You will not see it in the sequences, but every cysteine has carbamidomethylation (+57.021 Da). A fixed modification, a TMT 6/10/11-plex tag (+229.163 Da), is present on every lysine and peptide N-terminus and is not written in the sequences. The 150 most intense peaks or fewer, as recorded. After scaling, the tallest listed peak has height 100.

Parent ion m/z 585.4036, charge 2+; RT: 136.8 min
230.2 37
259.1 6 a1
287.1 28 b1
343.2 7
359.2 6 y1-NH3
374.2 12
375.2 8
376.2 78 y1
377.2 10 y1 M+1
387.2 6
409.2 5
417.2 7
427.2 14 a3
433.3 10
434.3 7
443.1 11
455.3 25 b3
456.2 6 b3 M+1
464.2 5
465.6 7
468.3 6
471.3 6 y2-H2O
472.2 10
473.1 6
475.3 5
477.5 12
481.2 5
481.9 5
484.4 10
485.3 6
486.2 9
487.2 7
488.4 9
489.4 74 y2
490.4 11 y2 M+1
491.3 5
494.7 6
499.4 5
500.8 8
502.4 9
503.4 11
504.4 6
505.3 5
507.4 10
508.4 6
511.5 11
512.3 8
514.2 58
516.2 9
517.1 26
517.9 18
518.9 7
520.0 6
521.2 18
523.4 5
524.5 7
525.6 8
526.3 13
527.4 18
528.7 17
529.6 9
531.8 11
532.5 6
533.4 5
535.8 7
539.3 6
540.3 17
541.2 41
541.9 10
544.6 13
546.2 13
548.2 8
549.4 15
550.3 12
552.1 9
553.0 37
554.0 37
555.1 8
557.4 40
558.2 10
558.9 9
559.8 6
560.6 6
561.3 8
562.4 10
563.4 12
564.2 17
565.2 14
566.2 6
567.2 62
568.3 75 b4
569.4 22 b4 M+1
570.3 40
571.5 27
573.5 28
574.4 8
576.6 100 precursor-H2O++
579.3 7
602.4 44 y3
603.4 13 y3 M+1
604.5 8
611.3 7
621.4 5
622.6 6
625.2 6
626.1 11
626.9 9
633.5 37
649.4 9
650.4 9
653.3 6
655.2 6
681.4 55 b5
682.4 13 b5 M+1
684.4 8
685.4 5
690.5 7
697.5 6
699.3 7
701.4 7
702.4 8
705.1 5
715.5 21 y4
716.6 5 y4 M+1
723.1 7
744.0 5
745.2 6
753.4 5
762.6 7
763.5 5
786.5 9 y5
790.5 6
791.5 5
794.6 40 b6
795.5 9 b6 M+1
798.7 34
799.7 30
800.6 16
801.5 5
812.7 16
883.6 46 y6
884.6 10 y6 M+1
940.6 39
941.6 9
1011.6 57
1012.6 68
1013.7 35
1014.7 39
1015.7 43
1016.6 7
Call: GPALLIK, probability 99%
Modifications: only the fixed ones
Elemental formula: C50[13C]8H102N10[15N]2O12
Calculated mass: 1168.7949 Da
Precursor error: -1.9 ppm
Share of listed intensity explained: 30%
Backbone bonds with an ion: 6 of 6
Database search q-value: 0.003
Protein: Sterile alpha motif domain-containing protein 9-like (Samd9l, Q69Z37)
Position in protein: 63-69
Species: Mus musculus

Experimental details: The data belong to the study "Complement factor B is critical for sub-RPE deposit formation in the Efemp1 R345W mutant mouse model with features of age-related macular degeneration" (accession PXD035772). The sample is from Mus musculus. The digesting enzyme was trypsin. Mass spectrometer: Orbitrap Fusion Lumos. Fragmentation method: CID. Fragments were measured at unit resolution, so match them within 0.5 m/z.